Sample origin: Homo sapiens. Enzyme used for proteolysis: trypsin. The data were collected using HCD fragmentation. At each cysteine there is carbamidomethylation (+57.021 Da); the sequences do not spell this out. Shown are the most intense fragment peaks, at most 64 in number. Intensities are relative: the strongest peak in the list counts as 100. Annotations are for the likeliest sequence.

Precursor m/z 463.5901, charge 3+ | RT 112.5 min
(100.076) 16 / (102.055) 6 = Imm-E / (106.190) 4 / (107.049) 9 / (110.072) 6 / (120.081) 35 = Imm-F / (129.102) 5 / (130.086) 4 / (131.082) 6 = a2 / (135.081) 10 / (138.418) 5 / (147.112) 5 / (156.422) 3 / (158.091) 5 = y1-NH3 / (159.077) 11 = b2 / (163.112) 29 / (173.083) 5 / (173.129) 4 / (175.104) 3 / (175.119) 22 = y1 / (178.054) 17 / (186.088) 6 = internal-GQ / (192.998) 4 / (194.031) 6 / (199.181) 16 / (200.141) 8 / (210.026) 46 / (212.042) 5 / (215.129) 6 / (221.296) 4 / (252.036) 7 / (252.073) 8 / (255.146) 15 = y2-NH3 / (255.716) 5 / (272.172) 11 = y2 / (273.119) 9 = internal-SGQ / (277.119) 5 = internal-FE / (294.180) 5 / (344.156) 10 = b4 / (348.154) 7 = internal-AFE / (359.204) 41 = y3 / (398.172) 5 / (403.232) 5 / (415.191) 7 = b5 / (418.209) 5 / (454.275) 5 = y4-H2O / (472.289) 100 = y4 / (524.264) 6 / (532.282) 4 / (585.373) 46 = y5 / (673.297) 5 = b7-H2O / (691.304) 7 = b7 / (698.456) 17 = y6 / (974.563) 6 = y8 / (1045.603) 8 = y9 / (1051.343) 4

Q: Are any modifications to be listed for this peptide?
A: No modification to report.

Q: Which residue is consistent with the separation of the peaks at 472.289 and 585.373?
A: The interval measures 113.084 and matches leucine or isoleucine (L/I), residue mass 113.084.

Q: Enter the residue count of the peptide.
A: 13 amino acid residues.

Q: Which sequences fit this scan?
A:
1. ASGQAFELILSPR (99%)

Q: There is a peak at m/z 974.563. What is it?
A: At m/z 974.563 the ion is y8, which denotes the last 8 residues (FELILSPR), charge 1+.

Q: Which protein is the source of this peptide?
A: Stathmin (STMN1, P16949), residues 15 to 27.

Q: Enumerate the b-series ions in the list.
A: b2, b4, b5 and b7.

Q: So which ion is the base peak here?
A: m/z 472.289 is assigned as y4, that is, the last 4 residues (LSPR), charge 1+.